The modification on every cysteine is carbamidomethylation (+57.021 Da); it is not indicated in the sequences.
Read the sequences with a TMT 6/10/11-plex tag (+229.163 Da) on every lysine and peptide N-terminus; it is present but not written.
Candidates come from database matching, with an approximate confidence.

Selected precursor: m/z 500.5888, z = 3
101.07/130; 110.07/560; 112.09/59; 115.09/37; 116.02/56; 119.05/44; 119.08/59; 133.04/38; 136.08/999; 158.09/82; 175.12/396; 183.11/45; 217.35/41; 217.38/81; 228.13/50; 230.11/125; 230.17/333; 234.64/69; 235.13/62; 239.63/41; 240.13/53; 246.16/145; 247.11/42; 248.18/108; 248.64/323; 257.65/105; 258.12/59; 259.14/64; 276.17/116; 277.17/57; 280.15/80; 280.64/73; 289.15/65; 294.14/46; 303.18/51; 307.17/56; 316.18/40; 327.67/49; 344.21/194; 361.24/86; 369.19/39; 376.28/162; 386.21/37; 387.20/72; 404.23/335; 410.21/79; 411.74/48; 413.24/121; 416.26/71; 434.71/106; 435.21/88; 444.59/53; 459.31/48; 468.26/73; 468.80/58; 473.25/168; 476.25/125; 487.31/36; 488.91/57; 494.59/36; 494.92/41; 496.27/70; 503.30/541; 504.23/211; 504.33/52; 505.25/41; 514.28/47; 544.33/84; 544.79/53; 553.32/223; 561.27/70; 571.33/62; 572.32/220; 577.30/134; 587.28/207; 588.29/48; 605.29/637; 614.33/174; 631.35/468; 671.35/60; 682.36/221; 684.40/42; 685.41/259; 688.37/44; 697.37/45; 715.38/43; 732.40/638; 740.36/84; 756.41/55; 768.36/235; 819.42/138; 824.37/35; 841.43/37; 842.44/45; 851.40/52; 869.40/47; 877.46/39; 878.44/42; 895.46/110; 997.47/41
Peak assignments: 175.12 (y(1)), 276.17 (y(2)), 404.23 (y(3)), 503.30 (y(4)), 631.35 (y(5)), 316.18 (y(5)^2+), 732.40 (y(6)), 895.46 (y(7)), 344.21 (b(1)), 605.29 (b(3)), 768.36 (b(4)), 869.40 (b(5)), 997.47 (b(6)), 158.09 (y(1)-NH3), 259.14 (y(2)-NH3), 386.21 (y(3)-H2O), 387.20 (y(3)-NH3), 614.33 (y(5)-NH3), 307.17 (y(5)-H2O^2+), 715.38 (y(6)-NH3), 877.46 (y(7)-H2O), 878.44 (y(7)-NH3), 587.28 (b(3)-H2O), 851.40 (b(5)-H2O), 476.25 (a(2)), 577.30 (a(3)), 740.36 (a(4)), 228.13 (internal QV), 230.11 (internal TQ), 101.07 (immonium Q), 112.09 (immonium R-NH3), 133.04 (immonium C(cam)), 136.08 (immonium Y), 230.17 (cleaved tag)
Candidates, best first:
* NCTYTQVQTR (prob. 0.99)
Modifications: only the fixed ones; Molecular formula: C59[13C]4H103N18[15N]O21S; Theoretical neutral mass: 1498.7401 Da; Error: +3.0 ppm; Bonds covered: 8 of 9; Measured neutral mass: 1498.745 Da

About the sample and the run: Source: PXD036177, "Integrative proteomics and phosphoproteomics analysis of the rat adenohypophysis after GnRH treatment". Source organism: Rattus norvegicus. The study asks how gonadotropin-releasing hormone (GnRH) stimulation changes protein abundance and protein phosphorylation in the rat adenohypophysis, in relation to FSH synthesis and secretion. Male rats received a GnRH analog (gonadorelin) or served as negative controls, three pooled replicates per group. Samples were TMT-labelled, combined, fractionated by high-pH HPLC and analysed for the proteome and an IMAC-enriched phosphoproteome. The sample: material: adenohypophysis; multiplexed conditions: negative control and GnRH (gonadorelin) treated. Protein digestion was performed with trypsin. Fragmentation: HCD; instrument: Q Exactive HF.